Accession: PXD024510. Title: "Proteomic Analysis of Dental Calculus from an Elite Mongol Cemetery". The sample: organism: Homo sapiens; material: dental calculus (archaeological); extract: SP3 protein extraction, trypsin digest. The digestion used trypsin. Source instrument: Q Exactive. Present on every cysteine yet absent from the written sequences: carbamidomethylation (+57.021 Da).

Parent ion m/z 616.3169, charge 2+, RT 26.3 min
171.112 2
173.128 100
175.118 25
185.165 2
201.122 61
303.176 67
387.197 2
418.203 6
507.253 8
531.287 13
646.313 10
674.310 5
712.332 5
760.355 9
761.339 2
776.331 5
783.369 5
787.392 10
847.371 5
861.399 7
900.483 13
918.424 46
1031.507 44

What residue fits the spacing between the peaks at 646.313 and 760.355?
The residue mass of asparagine (N) is 114.043, which matches the gap of 114.042.

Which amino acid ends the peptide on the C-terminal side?
Arginine, i.e. R.

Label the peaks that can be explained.
175.118 [y1]; 303.176 [y2]; 418.203 [y3]; 531.287 [y4]; 646.313 [y5]; 760.355 [y6]; 861.399 [y7]; 918.424 [y8]; 1031.507 [y9]; 201.122 [b2]; 507.253 [y9-H2O 2+]; 173.128 [a2]; 171.112 [internal LG]

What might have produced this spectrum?
TVLGTNDIDQR
Chance of being right: 0.99

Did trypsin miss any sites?
There are none.

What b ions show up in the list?
b2.

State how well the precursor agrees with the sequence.
The calculated m/z comes out at 616.3175, for an error of -1.0 ppm.